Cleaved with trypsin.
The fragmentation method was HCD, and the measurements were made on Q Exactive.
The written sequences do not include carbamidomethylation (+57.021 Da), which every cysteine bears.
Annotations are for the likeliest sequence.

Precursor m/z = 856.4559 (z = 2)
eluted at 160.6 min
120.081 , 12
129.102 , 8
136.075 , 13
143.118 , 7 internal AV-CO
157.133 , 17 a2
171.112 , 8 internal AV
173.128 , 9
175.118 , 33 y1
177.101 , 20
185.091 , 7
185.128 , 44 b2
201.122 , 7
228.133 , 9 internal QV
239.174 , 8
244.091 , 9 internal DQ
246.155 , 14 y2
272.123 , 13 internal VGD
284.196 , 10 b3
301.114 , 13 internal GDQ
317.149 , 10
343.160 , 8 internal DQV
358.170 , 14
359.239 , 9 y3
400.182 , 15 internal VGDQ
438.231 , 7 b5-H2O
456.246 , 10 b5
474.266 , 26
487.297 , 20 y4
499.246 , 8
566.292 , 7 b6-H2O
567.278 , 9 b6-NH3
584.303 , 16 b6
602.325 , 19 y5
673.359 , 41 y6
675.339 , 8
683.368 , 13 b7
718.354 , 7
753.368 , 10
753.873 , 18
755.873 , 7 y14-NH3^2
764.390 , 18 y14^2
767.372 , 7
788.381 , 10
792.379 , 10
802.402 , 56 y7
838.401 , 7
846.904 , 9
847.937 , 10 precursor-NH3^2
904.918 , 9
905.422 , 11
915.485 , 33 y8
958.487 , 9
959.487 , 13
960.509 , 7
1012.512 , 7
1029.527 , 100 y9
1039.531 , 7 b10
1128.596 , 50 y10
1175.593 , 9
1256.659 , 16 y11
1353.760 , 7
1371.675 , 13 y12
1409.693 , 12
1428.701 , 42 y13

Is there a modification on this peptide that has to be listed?
Modifications to report: none.

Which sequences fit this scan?
LAVGDQVNLEADQLAR (99%)

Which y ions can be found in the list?
y1, y2, y3, y4, y5, y6, y7, y8, y9, y10, y11, y12, y13 and y14.

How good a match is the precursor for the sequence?
Error +4.2 ppm vs. calculated m/z 856.4523.

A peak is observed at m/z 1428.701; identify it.
The m/z 1428.701 peak is y13, meaning the last 13 residues (GDQVNLEADQLAR), charge 1+.

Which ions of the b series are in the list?
b2, b3, b5, b6, b7 and b10.